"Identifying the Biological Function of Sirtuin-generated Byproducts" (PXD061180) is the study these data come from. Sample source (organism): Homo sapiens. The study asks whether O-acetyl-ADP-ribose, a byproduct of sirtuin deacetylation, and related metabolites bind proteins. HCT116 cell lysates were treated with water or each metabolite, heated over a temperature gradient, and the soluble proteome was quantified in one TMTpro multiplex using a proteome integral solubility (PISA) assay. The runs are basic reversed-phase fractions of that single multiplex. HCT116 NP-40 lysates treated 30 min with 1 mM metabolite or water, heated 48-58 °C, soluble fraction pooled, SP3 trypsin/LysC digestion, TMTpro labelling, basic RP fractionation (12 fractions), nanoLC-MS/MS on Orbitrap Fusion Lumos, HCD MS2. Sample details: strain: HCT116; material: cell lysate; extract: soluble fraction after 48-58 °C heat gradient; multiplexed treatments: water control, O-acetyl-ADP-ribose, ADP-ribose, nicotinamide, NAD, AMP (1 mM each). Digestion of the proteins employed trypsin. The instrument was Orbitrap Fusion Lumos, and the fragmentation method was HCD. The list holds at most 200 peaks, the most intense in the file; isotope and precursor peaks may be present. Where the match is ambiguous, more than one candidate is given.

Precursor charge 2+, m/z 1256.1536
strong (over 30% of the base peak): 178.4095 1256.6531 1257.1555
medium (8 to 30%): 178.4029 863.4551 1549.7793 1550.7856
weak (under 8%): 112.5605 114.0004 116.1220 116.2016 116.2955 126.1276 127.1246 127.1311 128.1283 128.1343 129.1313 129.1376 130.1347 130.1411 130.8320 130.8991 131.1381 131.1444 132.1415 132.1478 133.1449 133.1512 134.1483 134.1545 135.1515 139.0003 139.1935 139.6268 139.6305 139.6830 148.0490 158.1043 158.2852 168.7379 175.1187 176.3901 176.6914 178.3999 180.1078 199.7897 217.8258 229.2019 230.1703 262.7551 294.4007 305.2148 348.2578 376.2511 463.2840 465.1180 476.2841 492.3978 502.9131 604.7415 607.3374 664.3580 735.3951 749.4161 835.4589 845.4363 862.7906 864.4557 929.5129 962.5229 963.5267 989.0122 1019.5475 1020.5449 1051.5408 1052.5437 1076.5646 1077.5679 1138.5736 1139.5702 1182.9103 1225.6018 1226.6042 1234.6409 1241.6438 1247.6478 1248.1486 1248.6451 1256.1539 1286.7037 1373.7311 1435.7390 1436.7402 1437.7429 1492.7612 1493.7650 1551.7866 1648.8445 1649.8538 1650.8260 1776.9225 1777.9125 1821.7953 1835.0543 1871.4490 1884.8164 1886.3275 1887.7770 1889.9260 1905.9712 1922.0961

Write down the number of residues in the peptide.
Peptide length = 25 residues.

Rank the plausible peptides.
(tmtpro)-ASGSGAQVGGPISSGSSASSVTVTR [0.99]

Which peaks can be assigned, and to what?
126.13: tag reporter, 127.12: tag reporter, 127.13: tag reporter, 128.13: tag reporter, 128.13: tag reporter, 129.13: tag reporter, 129.14: tag reporter, 130.13: tag reporter, 130.14: tag reporter, 131.14: tag reporter, 131.14: tag reporter, 132.14: tag reporter, 132.15: tag reporter, 133.14: tag reporter, 133.15: tag reporter, 134.15: tag reporter, 134.15: tag reporter, 135.15: tag reporter, 175.12: y1, 305.21: tag ion, 348.26: a1, 376.25: b1, 463.28: b2, 476.28: y4, 607.34: b4, 664.36: b5, 735.40: b6, 749.42: y7, 835.46: a7, 845.44: b7-H2O, 863.46: b7, 864.46: b7 isotope, 962.52: b8, 963.53: b8 isotope, 1019.55: b9, 1020.54: b9 isotope, 1051.54: y11, 1052.54: y11 isotope, 1076.56: b10, 1077.57: b10 isotope, 1138.57: y12, 1139.57: y12 isotope, 1225.60: y13, 1226.60: y13 isotope, 1247.65: precursor-NH3^2+, 1248.15: precursor-NH3^2+ isotope, 1248.65: precursor-NH3^2+ 2nd isotope, 1256.15: precursor^2+, 1286.70: b12, 1373.73: b13, 1435.74: y15, 1436.74: y15 isotope, 1437.74: y15 2nd isotope, 1492.76: y16, 1549.78: y17, 1550.79: y17 isotope, 1551.79: y17 2nd isotope, 1648.84: y18, 1776.92: y19

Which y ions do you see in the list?
y1, y4, y7, y11, y12, y13, y15, y16, y17, y18 and y19.

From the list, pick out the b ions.
b1, b2, b4, b5, b6, b7, b8, b9, b10, b12 and b13.

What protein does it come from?
Prelamin-A/C (LMNA, P02545), residues 600 to 624.